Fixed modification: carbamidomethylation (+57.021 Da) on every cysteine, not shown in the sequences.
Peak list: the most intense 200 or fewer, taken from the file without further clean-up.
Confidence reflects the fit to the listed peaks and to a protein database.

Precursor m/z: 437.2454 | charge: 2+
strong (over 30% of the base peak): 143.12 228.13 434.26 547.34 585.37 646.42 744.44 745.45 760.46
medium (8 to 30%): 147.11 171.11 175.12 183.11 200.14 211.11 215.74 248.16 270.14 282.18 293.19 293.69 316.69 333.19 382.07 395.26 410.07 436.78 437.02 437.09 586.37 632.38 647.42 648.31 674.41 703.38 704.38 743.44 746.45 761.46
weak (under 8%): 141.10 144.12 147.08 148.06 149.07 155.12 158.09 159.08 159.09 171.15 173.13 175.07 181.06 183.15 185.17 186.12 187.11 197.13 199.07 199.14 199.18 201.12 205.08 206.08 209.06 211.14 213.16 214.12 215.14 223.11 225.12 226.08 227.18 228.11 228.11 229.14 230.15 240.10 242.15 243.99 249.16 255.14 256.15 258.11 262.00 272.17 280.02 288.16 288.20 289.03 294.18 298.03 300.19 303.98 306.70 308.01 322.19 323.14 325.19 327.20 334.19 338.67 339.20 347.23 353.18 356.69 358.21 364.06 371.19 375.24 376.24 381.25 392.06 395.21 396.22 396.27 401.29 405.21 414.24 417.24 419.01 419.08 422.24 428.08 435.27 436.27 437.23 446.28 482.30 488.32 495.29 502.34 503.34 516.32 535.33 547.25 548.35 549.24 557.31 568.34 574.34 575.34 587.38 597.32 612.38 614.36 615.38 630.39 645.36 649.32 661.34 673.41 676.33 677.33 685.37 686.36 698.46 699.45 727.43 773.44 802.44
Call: AVEQIWK (0.90)
Molecular formula: C41H64N10O11
Mass error: +0.7 ppm
Bond coverage: 6 of 6
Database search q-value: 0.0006
From protein: TBC1 domain family member 4 (TBC1D4, E1BPA1)
Stretches of unproven order: none
Peaks accounted for: 143.12 -> a2, 144.12 -> a2 isotope, 147.11 -> y1, 159.09 -> W immonium, 171.11 -> b2, 333.19 -> y2, 334.19 -> y2 isotope, 446.28 -> y3, 557.31 -> y4-NH3, 574.34 -> y4, 685.37 -> y5-H2O, 686.36 -> y5-H2O isotope, 703.38 -> y5, 704.38 -> y5 isotope, 802.44 -> y6
Looks chimeric with: INVISVTK [z=2] - 228.13 -> b2, 248.16 -> y2, 327.20 -> b3, 347.23 -> y3, 434.26 -> y4, 547.34 -> y5, 646.42 -> y6, 727.43 -> b7, 760.46 -> y7

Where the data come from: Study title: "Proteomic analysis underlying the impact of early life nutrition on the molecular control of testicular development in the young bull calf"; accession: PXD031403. Organism(s): Bos taurus. The sample: material: testes parenchyma. Digest: trypsin. Mass spectrometer Q Exactive, fragmentation HCD.